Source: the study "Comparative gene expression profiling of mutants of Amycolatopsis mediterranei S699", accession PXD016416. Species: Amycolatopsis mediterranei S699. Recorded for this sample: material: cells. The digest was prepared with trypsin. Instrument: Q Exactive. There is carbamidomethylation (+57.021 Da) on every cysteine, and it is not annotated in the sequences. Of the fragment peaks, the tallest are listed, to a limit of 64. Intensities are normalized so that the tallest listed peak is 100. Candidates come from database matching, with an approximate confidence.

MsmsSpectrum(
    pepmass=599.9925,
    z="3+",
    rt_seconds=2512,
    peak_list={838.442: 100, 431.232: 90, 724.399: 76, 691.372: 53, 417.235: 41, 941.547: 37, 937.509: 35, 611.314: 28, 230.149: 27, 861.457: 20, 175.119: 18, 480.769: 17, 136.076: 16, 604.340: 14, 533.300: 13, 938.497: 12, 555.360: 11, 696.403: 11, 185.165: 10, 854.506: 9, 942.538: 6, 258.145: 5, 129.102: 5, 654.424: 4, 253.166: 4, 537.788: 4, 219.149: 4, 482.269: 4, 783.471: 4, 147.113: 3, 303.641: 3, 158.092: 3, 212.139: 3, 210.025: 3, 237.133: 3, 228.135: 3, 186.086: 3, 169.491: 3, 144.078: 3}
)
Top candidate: IRPDELHVFSATSGLR, very high
Modified residues: none
Elemental formula: C79H128N24O24
Mass error: +1.3 ppm
Source protein: Sugar ABC transporter ATPase (RAM_03775, A0A9R0NRI2)
Organism: Amycolatopsis mediterranei
Neutral mass: 1796.956 Da
Order not shown by the fragments: I1-D4, T12-L15
Assignments:
* 158.092 = y1-NH3
* 175.119 = y1
* 237.133 = HV internal
* 253.166 = b2-NH3
* 258.145 = SGL internal
* 431.232 = b7++
* 480.769 = b8++
* 482.269 = b4
* 533.300 = y5
* 537.788 = y10++
* 604.340 = y6
* 611.314 = b5
* 691.372 = y7
* 696.403 = a6
* 724.399 = b6
* 838.442 = y8
* 861.457 = b7
* 937.509 = y9